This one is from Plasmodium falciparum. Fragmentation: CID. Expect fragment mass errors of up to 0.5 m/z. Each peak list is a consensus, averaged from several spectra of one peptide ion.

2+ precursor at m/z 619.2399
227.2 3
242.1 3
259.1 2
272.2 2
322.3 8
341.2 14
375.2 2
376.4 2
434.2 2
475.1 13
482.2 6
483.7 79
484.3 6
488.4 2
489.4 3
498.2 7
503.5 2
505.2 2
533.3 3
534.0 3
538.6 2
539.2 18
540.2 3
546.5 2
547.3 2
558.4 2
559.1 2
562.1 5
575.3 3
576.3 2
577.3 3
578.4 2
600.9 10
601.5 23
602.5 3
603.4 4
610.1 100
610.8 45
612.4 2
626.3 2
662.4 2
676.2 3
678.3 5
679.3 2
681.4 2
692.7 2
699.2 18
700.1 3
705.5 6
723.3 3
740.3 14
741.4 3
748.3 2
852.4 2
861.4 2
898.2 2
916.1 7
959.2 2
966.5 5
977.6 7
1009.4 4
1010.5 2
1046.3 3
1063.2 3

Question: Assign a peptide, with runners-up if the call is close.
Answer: Q(-17.03)C(+57.02)PENSGC(+57.02)FR 99%

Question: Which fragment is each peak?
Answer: 610.1 -> parent-H2O++, 483.7 -> y8++, 699.2 -> b6, 539.2 -> y4, 341.2 -> a3, 740.3 -> y6, 475.1 -> y8-H2O++ or y8-NH3++, 322.3 -> y2, 498.2 -> b4, 482.2 -> y3, 966.5 -> y8, 700.1 -> b6 isotope, 1063.2 -> b9, 540.2 -> y4 isotope, 723.3 -> y6-NH3, 741.4 -> y6 isotope, 1046.3 -> b9-NH3, 272.2 -> b2